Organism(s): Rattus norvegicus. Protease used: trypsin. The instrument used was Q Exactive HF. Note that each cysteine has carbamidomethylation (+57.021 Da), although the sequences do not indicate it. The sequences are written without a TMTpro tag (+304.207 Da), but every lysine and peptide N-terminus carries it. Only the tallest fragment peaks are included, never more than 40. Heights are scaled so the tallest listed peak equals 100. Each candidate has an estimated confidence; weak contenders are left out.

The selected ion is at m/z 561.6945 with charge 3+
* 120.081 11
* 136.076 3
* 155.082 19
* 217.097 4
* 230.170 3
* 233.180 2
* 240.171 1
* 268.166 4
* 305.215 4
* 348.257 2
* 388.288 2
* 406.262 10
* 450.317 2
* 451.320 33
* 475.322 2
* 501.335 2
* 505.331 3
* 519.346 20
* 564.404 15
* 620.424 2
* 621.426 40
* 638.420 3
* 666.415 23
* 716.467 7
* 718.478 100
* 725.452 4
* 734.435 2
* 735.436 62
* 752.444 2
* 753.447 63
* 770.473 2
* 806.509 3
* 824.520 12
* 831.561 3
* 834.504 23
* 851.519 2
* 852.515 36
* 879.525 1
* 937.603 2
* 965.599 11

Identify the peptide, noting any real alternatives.
TLFSVLPGLK, confident

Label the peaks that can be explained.
451.320 is y1; 564.404 is y2; 621.426 is y3; 718.478 is y4; 831.561 is y5; 406.262 is b1; 519.346 is b2; 666.415 is b3; 753.447 is b4; 852.515 is b5; 965.599 is b6; 501.335 is b2-H2O; 735.436 is b4-H2O; 834.504 is b5-H2O; 638.420 is a3; 725.452 is a4; 824.520 is a5; 937.603 is a6; 155.082 is PG internal; 268.166 is LPG internal; 120.081 is Imm-F; 305.215 is whole tag